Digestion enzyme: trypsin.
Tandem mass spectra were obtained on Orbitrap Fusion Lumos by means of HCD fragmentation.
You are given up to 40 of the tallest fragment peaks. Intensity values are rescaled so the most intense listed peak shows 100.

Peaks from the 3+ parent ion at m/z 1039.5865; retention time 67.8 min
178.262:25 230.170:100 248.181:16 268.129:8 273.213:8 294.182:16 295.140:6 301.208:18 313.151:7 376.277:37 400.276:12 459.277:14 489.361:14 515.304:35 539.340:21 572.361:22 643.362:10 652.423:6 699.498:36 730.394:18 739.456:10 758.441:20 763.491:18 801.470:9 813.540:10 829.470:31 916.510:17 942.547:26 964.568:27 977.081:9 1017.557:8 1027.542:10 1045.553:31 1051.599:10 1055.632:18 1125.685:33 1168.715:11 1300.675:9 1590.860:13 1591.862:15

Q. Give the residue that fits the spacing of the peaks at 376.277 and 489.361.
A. It works out to 113.084, which fits leucine or isoleucine (L/I) (residue mass 113.084).

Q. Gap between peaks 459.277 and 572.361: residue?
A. A gap of 113.084 fits leucine or isoleucine (L/I), residue mass 113.084.

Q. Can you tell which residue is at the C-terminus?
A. K (lysine).

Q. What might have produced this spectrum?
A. {"[+229.1629]-TQLWASEPGTPPVPTSLPSQNPILK[+229.1629]": "99%"}

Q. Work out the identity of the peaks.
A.
* 230.17 = tag ion
* 294.18 = int PPV
* 295.14 = int PSQ-H2O
* 313.15 = int PSQ
* 376.28 = y1
* 459.28 = b2
* 489.36 = y2
* 572.36 = b3
* 699.50 = y4
* 758.44 = b4
* 813.54 = y5
* 829.47 = b5
* 916.51 = b6
* 1017.56 = a7
* 1027.54 = b7-H2O
* 1045.55 = b7
* 1125.69 = y8
* 1300.68 = b10
Further peaks fit a co-eluting peptide: [+229.1629]-AVDQSVLLLK[+229.1629]PEAELSPQSIYK[+229.1629] (3+), giving b2 400.28, b3 515.30, y2 539.34, b4 643.36, y3 652.42, b5 730.39, y4 739.46, b7 942.55, y6 964.57, y7 1051.60, b8 1055.63, b9 1168.72, y12 1590.86